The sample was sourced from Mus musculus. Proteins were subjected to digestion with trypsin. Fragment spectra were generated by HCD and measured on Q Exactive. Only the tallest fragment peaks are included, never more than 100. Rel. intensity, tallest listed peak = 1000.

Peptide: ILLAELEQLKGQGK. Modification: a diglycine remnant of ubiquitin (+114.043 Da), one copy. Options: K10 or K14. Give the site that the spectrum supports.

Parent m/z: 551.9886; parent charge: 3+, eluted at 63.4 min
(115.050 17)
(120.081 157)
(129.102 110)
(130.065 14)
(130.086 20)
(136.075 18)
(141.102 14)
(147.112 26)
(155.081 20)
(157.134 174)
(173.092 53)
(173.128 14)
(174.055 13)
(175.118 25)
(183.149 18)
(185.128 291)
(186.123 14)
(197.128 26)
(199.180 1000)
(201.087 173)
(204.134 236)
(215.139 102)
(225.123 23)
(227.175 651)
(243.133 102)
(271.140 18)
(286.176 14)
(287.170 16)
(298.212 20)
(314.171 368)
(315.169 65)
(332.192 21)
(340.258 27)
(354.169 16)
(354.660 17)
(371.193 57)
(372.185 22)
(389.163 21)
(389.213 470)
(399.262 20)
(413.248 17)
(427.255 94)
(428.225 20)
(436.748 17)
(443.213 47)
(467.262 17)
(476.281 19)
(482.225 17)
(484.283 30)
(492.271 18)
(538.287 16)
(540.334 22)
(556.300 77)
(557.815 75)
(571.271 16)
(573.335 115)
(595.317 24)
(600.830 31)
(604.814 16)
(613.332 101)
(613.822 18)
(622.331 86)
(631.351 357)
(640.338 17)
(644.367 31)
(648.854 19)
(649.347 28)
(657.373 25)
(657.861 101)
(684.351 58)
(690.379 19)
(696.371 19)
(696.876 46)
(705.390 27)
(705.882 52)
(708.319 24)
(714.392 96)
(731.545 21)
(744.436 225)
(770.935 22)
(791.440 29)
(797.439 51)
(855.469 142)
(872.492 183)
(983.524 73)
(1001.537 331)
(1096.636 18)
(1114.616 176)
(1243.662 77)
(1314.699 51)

The location is K10: ILLAELEQLK[GG]GQGK. There is a fit between y1 at 147.112, y2 at 204.134 and y4 at 389.213 and K10, and none between y1 at 147.112, y2 at 204.134 and y4 at 389.213 and K14.

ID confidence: 0.99
Labelled peaks:
- 199.180: a2
- 227.175: b2
- 389.213: y4
- 314.171: internal LAE
- 631.351: y5
- 1001.537: y8
- 185.128: internal LA
- 204.134: y2
- 744.436: y6
- 872.492: y7
- 1114.616: y9
- 157.134: internal LA-28
- 201.087: internal AE
- 855.469: y7-17
- 129.102: y1-18
- 243.133: internal EL
- 215.139: internal EL-28
- 613.332: y10-18^2
- 714.392: y12^2
- 427.255: internal LLAE
- 622.331: y10^2
- 1243.662: y10
- 557.815: y9^2
- 983.524: y8-18
- 315.169: y3-17
- 371.193: internal LEQ
- 173.092: internal AE-28
- 705.882: y12-17^2
- 1314.699: y11
- 443.213: internal AELE
- 705.390: y12-18^2
- 340.258: b3
- 147.112: y1
- 225.123: internal EL-18
- 770.935: y13^2
- 372.185: y4-17
- 540.334: b5
- 332.192: y3
- 428.225: internal K[GG]GQ
- 130.086: y1-17
- 298.212: internal LLA
- 648.854: y11-18^2
- 613.822: y10-17^2
- 492.271: y8-18^2
- 413.248: internal LK[GG]G
- 436.748: y7^2
- 186.123: y2-18